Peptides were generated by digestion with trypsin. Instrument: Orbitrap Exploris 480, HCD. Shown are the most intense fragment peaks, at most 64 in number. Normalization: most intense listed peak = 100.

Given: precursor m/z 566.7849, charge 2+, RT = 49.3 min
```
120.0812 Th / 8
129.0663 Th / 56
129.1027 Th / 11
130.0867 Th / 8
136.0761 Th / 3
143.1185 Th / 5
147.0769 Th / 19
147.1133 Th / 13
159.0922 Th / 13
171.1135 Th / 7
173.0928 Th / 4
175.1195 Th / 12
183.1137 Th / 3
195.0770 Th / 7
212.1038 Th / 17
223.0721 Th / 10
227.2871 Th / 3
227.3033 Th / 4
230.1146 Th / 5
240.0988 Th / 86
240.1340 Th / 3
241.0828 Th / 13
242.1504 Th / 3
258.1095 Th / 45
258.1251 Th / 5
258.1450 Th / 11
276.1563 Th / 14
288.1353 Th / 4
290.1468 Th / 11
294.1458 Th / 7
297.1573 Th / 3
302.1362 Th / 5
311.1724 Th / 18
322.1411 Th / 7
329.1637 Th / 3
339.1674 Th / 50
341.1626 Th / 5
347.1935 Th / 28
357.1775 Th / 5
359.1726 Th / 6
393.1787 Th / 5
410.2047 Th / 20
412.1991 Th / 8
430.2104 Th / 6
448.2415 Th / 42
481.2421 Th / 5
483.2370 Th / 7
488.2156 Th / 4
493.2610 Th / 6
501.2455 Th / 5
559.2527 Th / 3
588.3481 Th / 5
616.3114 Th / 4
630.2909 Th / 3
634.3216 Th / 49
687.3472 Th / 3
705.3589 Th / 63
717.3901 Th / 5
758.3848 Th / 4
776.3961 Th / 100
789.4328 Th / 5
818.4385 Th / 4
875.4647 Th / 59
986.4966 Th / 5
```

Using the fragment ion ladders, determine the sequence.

With a charge of 2+, the precursor at m/z 566.7849 amounts to 1131.555 Da as a neutral molecule.

From a start of water plus a proton (19.018), the y ions read from the C-terminal end:
y1 147.1133: +128.0955 = K
y2 276.1563: +129.0430 = E
y3 347.1935: +71.0372 = A
y4 448.2415: +101.0480 = T
y5 634.3216: +186.0801 = W
y6 705.3589: +71.0373 = A
y7 776.3961: +71.0372 = A
y8 875.4647: +99.0686 = V
From the last y ion to the whole peptide (MH+): 257.10 = a gap (could be A + W, or E + Q, in either order)

b series, reading in from the N-terminus, initial value a proton (1.007):
b2 258.1095: +257.1022 = a gap (could be A + W, or E + Q, in either order)
b3 357.1775: +99.0680 = V

Reading, N- to C-terminus: [257.1022]VAAWTAEK (unresolved stretches are given as masses).

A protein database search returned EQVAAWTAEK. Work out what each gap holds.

257.1022 Da is EQ, whose residues add up to 257.101.
Calculated mass 1131.556 Da; observed 1131.555 Da.

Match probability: 99%
Peak labels:
| m/z | ion |
|---|---|
| 129.1027 | y1-H2O |
| 130.0867 | y1-NH3 |
| 143.1185 | internal VA-CO |
| 147.1133 | y1 |
| 159.0922 | imm. W |
| 171.1135 | internal VA |
| 173.0928 | internal TA |
| 230.1146 | a2 |
| 240.0988 | b2-H2O |
| 241.0828 | b2-NH3 |
| 242.1504 | internal VAA |
| 258.1095 | b2 |
| 258.1251 | internal AW |
| 258.1450 | y2-H2O |
| 276.1563 | y2 |
| 288.1353 | internal WT |
| 302.1362 | internal TAE |
| 329.1637 | internal AAW |
| 339.1674 | b3-H2O |
| 341.1626 | internal AWT-H2O |
| 347.1935 | y3 |
| 357.1775 | b3 |
| 359.1726 | internal AWT |
| 410.2047 | b4-H2O |
| 430.2104 | internal AAWT |
| 448.2415 | y4 |
| 481.2421 | b5-H2O |
| 488.2156 | internal WTAE |
| 493.2610 | y9-H2O(2+) |
| 616.3114 | y5-H2O |
| 634.3216 | y5 |
| 687.3472 | y6-H2O |
| 705.3589 | y6 |
| 758.3848 | y7-H2O |
| 776.3961 | y7 |
| 875.4647 | y8 |
| 986.4966 | y9-NH3 |